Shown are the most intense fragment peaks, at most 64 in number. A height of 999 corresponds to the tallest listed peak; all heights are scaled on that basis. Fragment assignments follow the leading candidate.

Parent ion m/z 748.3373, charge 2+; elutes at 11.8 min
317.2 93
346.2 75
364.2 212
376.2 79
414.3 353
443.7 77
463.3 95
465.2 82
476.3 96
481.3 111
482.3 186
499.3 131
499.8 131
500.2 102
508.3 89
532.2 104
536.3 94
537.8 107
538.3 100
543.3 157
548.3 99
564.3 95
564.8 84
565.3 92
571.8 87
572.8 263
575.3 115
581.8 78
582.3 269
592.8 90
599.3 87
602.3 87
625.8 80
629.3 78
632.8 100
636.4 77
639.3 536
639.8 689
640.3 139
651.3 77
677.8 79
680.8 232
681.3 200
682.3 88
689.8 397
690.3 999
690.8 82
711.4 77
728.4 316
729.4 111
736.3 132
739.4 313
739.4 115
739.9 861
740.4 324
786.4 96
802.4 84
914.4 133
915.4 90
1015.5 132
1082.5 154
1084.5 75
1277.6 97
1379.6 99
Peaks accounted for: 481.3 -> y4; 1082.5 -> y10; 414.3 -> b3; 599.3 -> b5; 728.4 -> b6; 914.4 -> b8; 1015.5 -> b9; 508.3 -> b9++; 581.8 -> b10++; 1277.6 -> b11; 639.3 -> b11++; 689.8 -> b12++; 317.2 -> y3-NH3; 463.3 -> y4-H2O; 564.3 -> y5-H2O; 582.3 -> y5 or b5-NH3; 739.4 -> p-H2O++; 729.4 -> b6 isotope; 915.4 -> b8 isotope
Shortlist: {"RQEQGEGETFDTV": 0.99}
PTMs: none
Chemical formula: C61H94N18O26
Calculated monoisotopic mass: 1494.6587 Da
Bond coverage: 8 of 12
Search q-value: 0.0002
Protein match: ATPase GET3 (GET3, Q12154)
Protein positions: 151-163
Species: Saccharomyces cerevisiae
Stretches of unproven order: R1-E3, Q4-G5, G7-E8

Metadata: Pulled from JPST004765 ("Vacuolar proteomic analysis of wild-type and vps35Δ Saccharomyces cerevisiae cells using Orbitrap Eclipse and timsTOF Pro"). The biological source of the sample is Saccharomyces cerevisiae. Experimental condition: strain: BY4741; material: isolated vacuoles; genotype: wild type; time: stationary phase. The proteins had been digested by trypsin. Expect fragment mass errors of up to 0.5 m/z.